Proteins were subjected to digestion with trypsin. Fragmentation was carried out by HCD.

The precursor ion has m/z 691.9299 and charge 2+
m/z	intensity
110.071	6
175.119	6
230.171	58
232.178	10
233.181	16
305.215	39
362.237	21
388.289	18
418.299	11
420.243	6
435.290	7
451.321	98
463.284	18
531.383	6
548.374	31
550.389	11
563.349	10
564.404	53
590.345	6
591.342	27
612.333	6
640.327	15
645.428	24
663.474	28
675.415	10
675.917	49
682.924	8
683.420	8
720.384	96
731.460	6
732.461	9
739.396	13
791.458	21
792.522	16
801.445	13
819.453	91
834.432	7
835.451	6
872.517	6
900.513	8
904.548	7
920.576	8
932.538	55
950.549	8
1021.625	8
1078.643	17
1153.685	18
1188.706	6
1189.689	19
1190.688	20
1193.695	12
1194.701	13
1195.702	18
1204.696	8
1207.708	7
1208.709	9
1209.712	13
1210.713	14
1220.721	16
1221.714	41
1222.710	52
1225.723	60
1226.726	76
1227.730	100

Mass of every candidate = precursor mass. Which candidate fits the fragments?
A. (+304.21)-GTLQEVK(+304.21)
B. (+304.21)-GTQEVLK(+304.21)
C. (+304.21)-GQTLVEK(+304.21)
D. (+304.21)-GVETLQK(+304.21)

(+304.21)-GTQEVLK(+304.21), candidate B.

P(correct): 0.99
Fragment assignments:
y1	451.321
y2	564.404
y3	663.474
y4	792.522
y5	920.576
y6	1021.625
b1	362.237
b2	463.284
b3	591.342
b4	720.384
b5	819.453
b6	932.538
b5-H2O	801.445
a2	435.290
a3	563.349
a5	791.458
a6	904.548
precursor-H2O^2	682.924
precursor-NH3^2	683.420
tag ion	305.215